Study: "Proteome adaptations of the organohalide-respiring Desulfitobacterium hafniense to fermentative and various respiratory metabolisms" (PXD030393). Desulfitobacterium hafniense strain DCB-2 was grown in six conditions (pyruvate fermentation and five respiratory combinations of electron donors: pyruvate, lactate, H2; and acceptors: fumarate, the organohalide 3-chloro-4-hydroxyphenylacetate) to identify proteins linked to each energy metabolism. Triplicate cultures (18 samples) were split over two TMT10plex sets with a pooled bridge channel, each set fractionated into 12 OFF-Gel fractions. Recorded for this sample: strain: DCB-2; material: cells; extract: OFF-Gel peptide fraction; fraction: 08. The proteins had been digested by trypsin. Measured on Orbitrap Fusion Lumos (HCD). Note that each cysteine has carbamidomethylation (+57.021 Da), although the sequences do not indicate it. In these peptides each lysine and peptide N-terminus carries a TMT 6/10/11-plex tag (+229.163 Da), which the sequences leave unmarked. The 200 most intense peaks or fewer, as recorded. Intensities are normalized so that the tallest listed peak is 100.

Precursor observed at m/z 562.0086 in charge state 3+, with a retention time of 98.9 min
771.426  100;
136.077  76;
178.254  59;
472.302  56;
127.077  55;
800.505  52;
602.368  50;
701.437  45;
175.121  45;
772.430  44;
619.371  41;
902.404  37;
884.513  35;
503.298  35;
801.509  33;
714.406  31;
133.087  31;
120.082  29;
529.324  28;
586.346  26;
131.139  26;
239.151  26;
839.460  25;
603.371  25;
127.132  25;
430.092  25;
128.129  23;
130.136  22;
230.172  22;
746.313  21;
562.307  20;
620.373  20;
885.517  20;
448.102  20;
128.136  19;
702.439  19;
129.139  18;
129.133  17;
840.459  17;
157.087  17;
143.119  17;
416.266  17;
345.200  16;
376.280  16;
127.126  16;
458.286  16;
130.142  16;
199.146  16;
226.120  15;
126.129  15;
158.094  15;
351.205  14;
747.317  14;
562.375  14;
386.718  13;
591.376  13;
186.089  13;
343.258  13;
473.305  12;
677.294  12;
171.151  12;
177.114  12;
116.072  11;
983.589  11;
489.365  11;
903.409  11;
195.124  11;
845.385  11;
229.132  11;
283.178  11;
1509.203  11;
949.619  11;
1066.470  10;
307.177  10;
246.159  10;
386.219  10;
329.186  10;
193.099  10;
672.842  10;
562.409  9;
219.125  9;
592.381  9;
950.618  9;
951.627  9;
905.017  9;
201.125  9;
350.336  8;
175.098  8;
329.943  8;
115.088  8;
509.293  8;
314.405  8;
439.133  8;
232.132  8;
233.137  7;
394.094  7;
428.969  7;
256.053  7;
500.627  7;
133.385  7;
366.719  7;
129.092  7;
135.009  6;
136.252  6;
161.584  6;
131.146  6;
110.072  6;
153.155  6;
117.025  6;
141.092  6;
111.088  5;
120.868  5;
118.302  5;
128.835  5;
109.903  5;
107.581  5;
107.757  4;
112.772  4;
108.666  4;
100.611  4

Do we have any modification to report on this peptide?
Negative.

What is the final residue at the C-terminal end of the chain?
Arginine, written R.

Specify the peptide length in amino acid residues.
15 residues in total.

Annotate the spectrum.
reporter (126.129) | reporter (127.126) | reporter (127.132) | reporter (128.129) | reporter (128.136) | reporter (129.133) | reporter (129.139) | reporter (130.136) | reporter (130.142) | reporter (131.139) | reporter (131.146) | y(1)-NH3 (158.094) | y(1) (175.121) | y(2)-NH3 (229.132) | intact tag (230.172) | y(2) (246.159) | internal-SGLA (329.186) | b(1) (345.200) | y(4) (416.266) | b(2) (458.286) | y(5) (503.298) | b(3) (529.324) | b(4) (586.346) | y(6) (602.368) | y(6) M+1 (603.371) | y(7) (701.437) | y(7) M+1 (702.439) | b(5) (714.406) | b(6) (771.426) | b(6) M+1 (772.430) | y(8) (800.505) | y(8) M+1 (801.509) | b(7) (884.513) | b(7) M+1 (885.517) | b(8) (983.589)

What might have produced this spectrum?
1) DIAGQGIVVVSGLAR [almost certain, 99%]

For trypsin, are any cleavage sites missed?
No missed cleavages.

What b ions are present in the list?
b1, b2, b3, b4, b5, b6, b7 and b8.